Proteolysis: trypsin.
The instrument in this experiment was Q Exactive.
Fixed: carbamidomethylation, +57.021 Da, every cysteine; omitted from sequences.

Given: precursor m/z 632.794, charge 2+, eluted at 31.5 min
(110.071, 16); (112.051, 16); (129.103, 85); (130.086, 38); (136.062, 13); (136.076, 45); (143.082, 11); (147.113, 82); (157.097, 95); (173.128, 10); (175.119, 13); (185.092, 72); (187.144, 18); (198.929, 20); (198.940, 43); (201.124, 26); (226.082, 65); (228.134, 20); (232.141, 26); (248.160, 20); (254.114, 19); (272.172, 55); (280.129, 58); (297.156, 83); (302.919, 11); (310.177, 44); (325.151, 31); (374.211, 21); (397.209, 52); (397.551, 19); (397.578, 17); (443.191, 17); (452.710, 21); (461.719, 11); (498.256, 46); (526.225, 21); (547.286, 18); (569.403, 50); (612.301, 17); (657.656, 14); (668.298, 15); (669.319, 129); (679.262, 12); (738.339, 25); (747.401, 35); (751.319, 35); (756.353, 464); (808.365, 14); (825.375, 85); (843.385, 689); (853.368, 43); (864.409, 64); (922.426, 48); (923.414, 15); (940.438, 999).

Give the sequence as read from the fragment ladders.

A neutral mass of 1263.573 Da follows from the precursor at m/z 632.794 with charge 2+.

y series, read from the C-terminus, beginning at water plus a proton (19.018):
y1 147.113: +128.095 = K
y2 310.177: +163.064 = Y
y3 397.209: +87.032 = S
y4 498.256: +101.047 = T
y5 612.301: +114.045 = N
y6 669.319: +57.018 = G
y7 756.353: +87.034 = S
y8 843.385: +87.032 = S
y9 940.438: +97.053 = P
Final y -> MH+: 324.14 = a gap that this step does not resolve

b series, N-terminal residue first, counted from a proton (1.007):
b? 226.082: +225.075 = a gap that this step does not resolve
b? 325.151: +99.069 = V

That gives [225.075]VPSSGNTSYK; these steps do not settle the rest.

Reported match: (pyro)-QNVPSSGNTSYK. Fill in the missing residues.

225.075: (pyro)-QN, 225.075 by calculation
The whole peptide comes to 1263.573 Da, against 1263.573 measured.

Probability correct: 99%
Explained peaks: 129.10 is y1-H2O | 130.09 is y1-NH3 | 136.08 is imm Y | 147.11 is y1 | 157.10 is int. PS-CO | 185.09 is int. PS | 226.08 is b2 | 297.16 is a3 | 310.18 is y2 | 325.15 is b3 | 397.21 is y3 | 443.19 is int. PSSGN | 461.72 is y9-H2O 2+ | 498.26 is y4 | 612.30 is y5 | 669.32 is y6 | 738.34 is y7-H2O | 756.35 is y7 | 825.38 is y8-H2O | 843.39 is y8 | 922.43 is y9-H2O | 923.41 is y9-NH3 | 940.44 is y9